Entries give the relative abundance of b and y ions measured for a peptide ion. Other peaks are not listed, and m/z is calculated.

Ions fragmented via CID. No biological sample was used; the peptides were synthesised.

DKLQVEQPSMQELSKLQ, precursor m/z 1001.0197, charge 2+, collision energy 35
    [357.213, 3%] "b3+"
    [388.255, 4%] "y3+"
    [469.751, 2%] "b8++"
    [475.287, 9%] "y4+"
    [485.272, 4%] "b4+"
    [580.803, 1%] "y10++"
    [584.340, 9%] "b5+"
    [588.372, 5%] "y5+"
    [642.816, 1%] "b11++"
    [707.338, 3%] "b12++"
    [709.353, 2%] "y12++"
    [713.383, 11%] "b6+"
    [717.414, 6%] "y6+"
    [758.887, 2%] "y13++"
    [763.880, 2%] "b13++"
    [807.396, 7%] "b14++"
    [822.917, 3%] "y14++"
    [841.441, 33%] "b7+"
    [845.473, 6%] "y7+"
    [871.443, 10%] "b15++"
    [879.459, 5%] "y15++"
    [927.985, 100%] "b16++"
    [938.494, 4%] "b8+"
    [943.506, 39%] "y16++"
    [976.513, 6%] "y8+"
    [1025.526, 3%] "b9+"
    [1063.545, 5%] "y9+"
    [1156.567, 7%] "b10+"
    [1160.598, 83%] "y10+"
    [1284.625, 8%] "b11+"
    [1288.657, 12%] "y11+"
    [1413.668, 11%] "b12+"
    [1417.699, 25%] "y12+"
    [1516.768, 14%] "y13+"
    [1526.752, 18%] "b13+"
    [1613.784, 10%] "b14+"
    [1644.826, 5%] "y14+"
    [1741.879, 4%] "b15+"
    [1757.910, 2%] "y15+"

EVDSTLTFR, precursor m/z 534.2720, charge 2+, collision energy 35
    [175.119, 8%] "y1+"
    [229.118, 6%] "b2+"
    [322.187, 45%] "y2+"
    [344.145, 2%] "b3+"
    [420.217, 6%] "y7++"
    [423.235, 100%] "y3+"
    [431.177, 1%] "b4+"
    [637.367, 27%] "y5+"
    [645.309, 3%] "b6+"
    [724.399, 12%] "y6+"
    [746.357, 2%] "b7+"
    [839.426, 29%] "y7+"

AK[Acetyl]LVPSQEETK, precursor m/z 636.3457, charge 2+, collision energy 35
    [242.150, 16%] "b2+"
    [355.234, 40%] "b3+"
    [383.727, 2%] "b7++"
    [454.302, 39%] "b4+"
    [506.246, 1%] "y4+"
    [721.336, 1%] "y6+"
    [818.389, 100%] "y7+"
    [917.457, 32%] "y8+"
    [1024.531, 1%] "b9+"
    [1030.542, 30%] "y9+"

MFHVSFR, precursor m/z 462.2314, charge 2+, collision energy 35
    [175.119, 2%] "y1+"
    [279.116, 3%] "b2+"
    [322.187, 2%] "y2+"
    [323.177, 100%] "y5++"
    [396.711, 13%] "y6++"
    [409.219, 21%] "y3+"
    [416.175, 20%] "b3+"
    [508.288, 25%] "y4+"
    [515.244, 7%] "b4+"
    [602.276, 1%] "b5+"
    [645.347, 23%] "y5+"
    [792.415, 5%] "y6+"

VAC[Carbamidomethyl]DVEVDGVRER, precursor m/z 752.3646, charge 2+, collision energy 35
    [304.162, 3%] "y2+"
    [331.143, 3%] "b3+"
    [415.728, 7%] "y7++"
    [446.170, 10%] "b4+"
    [460.263, 17%] "y3+"
    [480.249, 3%] "y8++"
    [529.783, 68%] "y9++"
    [545.239, 8%] "b5+"
    [559.331, 1%] "y4+"
    [587.297, 4%] "y10++"
    [600.788, 2%] "b11++"
    [616.353, 100%] "y5+"
    [667.312, 8%] "y11++"
    [674.281, 12%] "b6+"
    [702.830, 5%] "y12++"
    [731.379, 9%] "y6+"
    [773.350, 6%] "b7+"
    [830.448, 6%] "y7+"
    [888.377, 16%] "b8+"
    [959.490, 2%] "y8+"
    [1058.559, 1%] "y9+"
    [1200.568, 3%] "b11+"
    [1329.610, 11%] "b12+"

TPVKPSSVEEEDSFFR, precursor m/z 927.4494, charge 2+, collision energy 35
    [298.176, 5%] "b3+"
    [426.271, 6%] "b4+"
    [556.288, 15%] "y4+"
    [671.315, 4%] "y5+"
    [697.388, 3%] "b7+"
    [714.818, 5%] "y12++"
    [778.865, 45%] "y13++"
    [796.456, 8%] "b8+"
    [800.357, 4%] "y6+"
    [828.399, 9%] "y14++"
    [876.926, 6%] "y15++"
    [1054.542, 2%] "b10+"
    [1058.443, 6%] "y8+"
    [1157.511, 4%] "y9+"
    [1183.584, 2%] "b11+"
    [1244.543, 4%] "y10+"
    [1298.611, 9%] "b12+"
    [1331.575, 5%] "y11+"
    [1428.628, 100%] "y12+"
    [1556.723, 7%] "y13+"
    [1655.791, 2%] "y14+"

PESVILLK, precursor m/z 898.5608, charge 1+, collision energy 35
    [314.135, 10%] "b3+"
    [373.281, 16%] "y3+"
    [413.203, 28%] "b4+"
    [486.365, 16%] "y4+"
    [526.287, 49%] "b5+"
    [585.433, 3%] "y5+"
    [639.371, 100%] "b6+"
    [672.465, 29%] "y6+"
    [752.455, 38%] "b7+"
    [801.508, 1%] "y7+"